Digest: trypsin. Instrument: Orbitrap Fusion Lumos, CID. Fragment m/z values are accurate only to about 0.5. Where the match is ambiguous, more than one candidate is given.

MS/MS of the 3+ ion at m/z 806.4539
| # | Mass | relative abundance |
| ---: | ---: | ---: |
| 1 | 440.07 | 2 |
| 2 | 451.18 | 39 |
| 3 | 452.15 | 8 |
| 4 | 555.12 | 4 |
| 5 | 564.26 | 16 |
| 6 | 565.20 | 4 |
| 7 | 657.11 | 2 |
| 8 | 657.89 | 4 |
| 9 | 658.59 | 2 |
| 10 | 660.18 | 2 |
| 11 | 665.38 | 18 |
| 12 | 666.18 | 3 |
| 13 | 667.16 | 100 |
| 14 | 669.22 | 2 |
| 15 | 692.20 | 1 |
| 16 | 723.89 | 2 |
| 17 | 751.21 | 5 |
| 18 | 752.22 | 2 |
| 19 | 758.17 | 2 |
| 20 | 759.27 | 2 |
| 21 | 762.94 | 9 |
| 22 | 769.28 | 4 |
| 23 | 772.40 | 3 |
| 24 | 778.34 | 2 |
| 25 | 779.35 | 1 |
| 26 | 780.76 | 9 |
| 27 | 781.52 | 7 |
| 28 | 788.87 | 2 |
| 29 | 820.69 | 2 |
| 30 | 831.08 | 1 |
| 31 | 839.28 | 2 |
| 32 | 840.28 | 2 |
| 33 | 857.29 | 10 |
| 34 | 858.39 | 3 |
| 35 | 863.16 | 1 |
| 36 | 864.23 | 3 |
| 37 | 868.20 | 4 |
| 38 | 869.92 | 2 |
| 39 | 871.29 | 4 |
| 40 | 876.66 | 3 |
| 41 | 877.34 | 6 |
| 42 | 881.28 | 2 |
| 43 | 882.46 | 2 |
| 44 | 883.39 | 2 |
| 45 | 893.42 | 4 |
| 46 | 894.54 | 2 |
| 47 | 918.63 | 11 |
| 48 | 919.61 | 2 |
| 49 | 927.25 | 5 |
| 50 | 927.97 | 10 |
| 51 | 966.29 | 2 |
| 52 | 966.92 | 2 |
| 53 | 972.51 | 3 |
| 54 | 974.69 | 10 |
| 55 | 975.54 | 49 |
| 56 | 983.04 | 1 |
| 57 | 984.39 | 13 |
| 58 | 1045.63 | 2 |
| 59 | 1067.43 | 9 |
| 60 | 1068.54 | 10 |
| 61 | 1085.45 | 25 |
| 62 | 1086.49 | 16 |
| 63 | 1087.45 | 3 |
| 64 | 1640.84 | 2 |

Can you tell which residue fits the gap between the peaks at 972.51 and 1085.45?
Between the peaks lies a gap of 112.94, matching leucine or isoleucine (L/I), for which the residue mass is 113.08.

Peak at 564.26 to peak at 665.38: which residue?
The interval measures 101.12 and matches threonine (T), residue mass 101.05.

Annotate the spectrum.
667.16 y9(2+); 451.18 y1; 1085.45 b10; 665.38 y3; 1086.49 b10 iso1; 564.26 y2; 984.39 b18(2+); 918.63 b17-H2O(2+); 927.97 b17(2+); 857.29 b8; 780.76 y11(2+); 1067.43 b10-H2O; 762.94 b14(2+); 452.15 y1 iso1; 877.34 b16(2+); 893.42 y5; 565.20 y2 iso1; 657.89 y9-H2O(2+); 972.51 b9; 666.18 y3 iso1; 858.39 b8 iso1; 839.28 b8-H2O; 758.17 b7; 778.34 y4; 894.54 y5 iso1; 779.35 y4 iso1

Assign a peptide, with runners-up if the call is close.
#1 TILSNQTVDIPENVDITLK(tmtpro) - 0.99

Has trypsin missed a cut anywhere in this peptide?
No, none.